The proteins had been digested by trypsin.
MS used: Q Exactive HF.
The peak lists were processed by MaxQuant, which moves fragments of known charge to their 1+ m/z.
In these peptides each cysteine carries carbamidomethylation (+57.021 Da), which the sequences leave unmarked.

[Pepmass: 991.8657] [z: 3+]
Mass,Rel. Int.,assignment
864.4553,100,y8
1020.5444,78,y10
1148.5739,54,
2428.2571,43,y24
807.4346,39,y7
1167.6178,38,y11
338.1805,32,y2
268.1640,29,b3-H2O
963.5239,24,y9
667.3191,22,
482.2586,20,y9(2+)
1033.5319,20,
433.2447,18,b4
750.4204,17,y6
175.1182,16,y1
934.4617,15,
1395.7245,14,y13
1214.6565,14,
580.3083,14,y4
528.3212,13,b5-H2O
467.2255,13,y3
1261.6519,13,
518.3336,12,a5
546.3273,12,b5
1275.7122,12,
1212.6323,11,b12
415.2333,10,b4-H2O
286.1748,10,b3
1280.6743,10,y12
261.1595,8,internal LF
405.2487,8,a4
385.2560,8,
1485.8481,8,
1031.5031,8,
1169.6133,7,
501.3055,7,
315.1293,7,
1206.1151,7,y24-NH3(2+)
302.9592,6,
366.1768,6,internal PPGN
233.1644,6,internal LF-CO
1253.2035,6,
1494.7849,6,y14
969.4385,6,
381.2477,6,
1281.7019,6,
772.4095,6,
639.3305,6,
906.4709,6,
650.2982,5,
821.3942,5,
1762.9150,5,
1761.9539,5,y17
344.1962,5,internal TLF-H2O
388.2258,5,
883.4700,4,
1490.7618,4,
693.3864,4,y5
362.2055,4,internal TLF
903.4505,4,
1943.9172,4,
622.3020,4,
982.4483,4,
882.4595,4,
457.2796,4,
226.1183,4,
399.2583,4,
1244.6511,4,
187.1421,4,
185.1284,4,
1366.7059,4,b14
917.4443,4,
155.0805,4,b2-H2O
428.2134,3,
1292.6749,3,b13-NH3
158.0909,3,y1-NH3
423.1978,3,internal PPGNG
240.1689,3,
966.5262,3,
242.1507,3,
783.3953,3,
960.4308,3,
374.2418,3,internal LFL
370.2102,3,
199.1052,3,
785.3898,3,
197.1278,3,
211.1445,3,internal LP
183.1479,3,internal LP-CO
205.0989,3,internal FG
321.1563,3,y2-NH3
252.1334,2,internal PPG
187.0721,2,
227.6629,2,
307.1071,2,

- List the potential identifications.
  ATLFLPPGNGPFPGIVDLFGVGGGLLEYR (firm)

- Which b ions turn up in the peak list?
  b3, b4, b5, b12 and b14.

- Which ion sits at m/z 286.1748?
  At m/z 286.1748 the ion is b3, which denotes the first 3 residues (ATL), charge 1+.